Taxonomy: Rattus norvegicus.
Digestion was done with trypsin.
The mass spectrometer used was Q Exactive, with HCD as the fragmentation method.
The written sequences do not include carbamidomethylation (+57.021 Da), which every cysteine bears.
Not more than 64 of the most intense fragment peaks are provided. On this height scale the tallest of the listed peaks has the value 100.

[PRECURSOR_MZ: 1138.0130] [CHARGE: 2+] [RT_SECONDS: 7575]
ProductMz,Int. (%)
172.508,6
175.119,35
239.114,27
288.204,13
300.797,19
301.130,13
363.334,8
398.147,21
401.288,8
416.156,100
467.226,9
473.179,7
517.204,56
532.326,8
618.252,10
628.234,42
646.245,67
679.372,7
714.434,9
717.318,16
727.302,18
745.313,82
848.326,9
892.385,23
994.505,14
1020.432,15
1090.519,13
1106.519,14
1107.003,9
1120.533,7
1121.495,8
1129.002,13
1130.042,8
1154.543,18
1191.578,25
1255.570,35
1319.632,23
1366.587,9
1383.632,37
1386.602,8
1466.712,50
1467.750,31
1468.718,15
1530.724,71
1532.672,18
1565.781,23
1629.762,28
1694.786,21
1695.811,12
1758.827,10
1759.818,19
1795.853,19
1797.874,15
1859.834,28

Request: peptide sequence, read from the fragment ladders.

The precursor's neutral mass is 2274.011 Da, given m/z 1138.0130 and charge 2+.

Reading from the C-terminal end, the y series starts at water plus a proton (19.018):
y1 175.119: +156.101 = R
y2 288.204: +113.085 = L/I
y3 401.288: +113.084 = L/I
y4 532.326: +131.038 = M
y5 679.372: +147.046 = M(+15.99)
y? 994.505: +315.133 = tentatively E + W, order unknown
y? 1154.543: +160.038 = C(+57.02)
y? 1383.632: +229.089 = tentatively D + N, or Q + T, order unknown
y? 1629.762: +246.130 = tentatively F + V, order unknown
y? 1859.834: +230.072 = tentatively D + D, or E + T, order unknown
End of the y ladder to MH+: 415.18 = residues not identified by this step

b ladder from the N-terminus, baseline proton = 1.007:
b? 416.156: +415.149 = residues not identified by this step
b? 517.204: +101.048 = T
b? 646.245: +129.041 = E
b? 745.313: +99.068 = V
b? 892.385: +147.072 = F
b? 1020.432: +128.047 = Q
b? 1121.495: +101.063 = T

What the steps support is {415.149}TEVFQTC{315.133}M[+15.9949]MLLR; they leave the rest open. L is written for L/I.

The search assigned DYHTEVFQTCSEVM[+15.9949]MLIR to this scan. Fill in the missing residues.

The gap of 415.149 is DYH, calculated 415.149.
The gap of 315.133 is SEV, calculated 315.143.
Total: 2274.012 Da calculated, 2274.011 Da from the precursor.

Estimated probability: 95%
Peak labels: 175.12 [y1] | 239.11 [HT internal] | 288.20 [y2] | 301.13 [YH internal] | 398.15 [b3-H2O] | 401.29 [y3] | 416.16 [b3] | 467.23 [HTEV internal] | 517.20 [b4] | 532.33 [y4] | 618.25 [a5] | 628.23 [b5-H2O] | 646.25 [b5] | 679.37 [y5] | 714.43 [y6-CH4SO] | 717.32 [a6] | 727.30 [b6-H2O] | 745.31 [b6] | 892.39 [b7] | 994.51 [y8] | 1020.43 [b8] | 1121.50 [b9] | 1129.00 [parent-H2O(2+)] | 1154.54 [y9] | 1191.58 [y10-CH4SO] | 1255.57 [y10] | 1383.63 [y11] | 1466.71 [y12-CH4SO] | 1530.72 [y12] | 1565.78 [y13-CH4SO] | 1629.76 [y13] | 1758.83 [y14] | 1759.82 [y14 13C] | 1859.83 [y15]